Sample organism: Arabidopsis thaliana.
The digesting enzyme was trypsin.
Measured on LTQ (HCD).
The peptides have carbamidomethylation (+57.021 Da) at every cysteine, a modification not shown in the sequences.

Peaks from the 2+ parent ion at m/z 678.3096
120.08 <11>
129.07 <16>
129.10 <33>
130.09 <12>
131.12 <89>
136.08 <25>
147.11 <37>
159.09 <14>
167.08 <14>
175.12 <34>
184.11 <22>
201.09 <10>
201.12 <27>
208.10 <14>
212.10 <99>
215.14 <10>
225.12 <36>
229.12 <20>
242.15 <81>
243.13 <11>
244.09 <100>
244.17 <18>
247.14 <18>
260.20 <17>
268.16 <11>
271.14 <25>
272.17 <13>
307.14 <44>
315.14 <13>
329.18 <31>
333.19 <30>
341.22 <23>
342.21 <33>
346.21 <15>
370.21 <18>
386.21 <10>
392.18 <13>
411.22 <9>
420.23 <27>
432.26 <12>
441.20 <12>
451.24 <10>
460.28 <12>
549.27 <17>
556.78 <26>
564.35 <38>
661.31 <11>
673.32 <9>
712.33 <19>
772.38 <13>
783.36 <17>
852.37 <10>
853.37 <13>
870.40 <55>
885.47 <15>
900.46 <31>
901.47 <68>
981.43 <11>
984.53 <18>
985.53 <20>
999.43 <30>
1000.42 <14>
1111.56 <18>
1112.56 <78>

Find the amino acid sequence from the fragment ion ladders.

The precursor at m/z 678.3096, charge 2+, has a neutral mass of 1354.605 Da.

The y series is read from the C-terminus and starts from water plus a proton (19.018):
y1 147.11: +128.09 = K
y2 307.14: +160.03 = C(+57.02)
y3 420.23: +113.09 = L/I
y4 549.27: +129.04 = E
y5 712.33: +163.06 = Y
y6 783.36: +71.03 = A
y7 870.40: +87.04 = S
y8 999.43: +129.03 = E
Subtracting the last y ion from MH+: 356.18 = a gap of unknown composition

b-ion series, N-terminus onward, starting at 1.007 (a proton):
b(n) 129.07: +128.06 = a gap that may be Q, or A + G (this step gives no order)
b(n) 244.09: +115.02 = D

Between the cleavages of b 244.09 and y 999.43, by the precursor mass: 113.10 = L/I

What the steps support is <128.06>DLESAYELCK; they leave the rest open. Each L may be isoleucine.

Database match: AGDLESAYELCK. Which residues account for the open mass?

128.06 Da is AG, whose residues add up to 128.059.
Whole peptide: calculated 1354.607 Da, measured 1354.605.

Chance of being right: 0.99
Explained peaks:
m/z 244.09: b3
m/z 870.40: y7
m/z 307.14: y2
m/z 147.11: y1
m/z 129.10: y1-H2O
m/z 999.43: y8
m/z 420.23: y3
m/z 136.08: Imm-Y
m/z 712.33: y5
m/z 549.27: y4
m/z 783.36: y6
m/z 129.07: b2
m/z 853.37: y7-NH3
m/z 130.09: y1-NH3
m/z 981.43: y8-H2O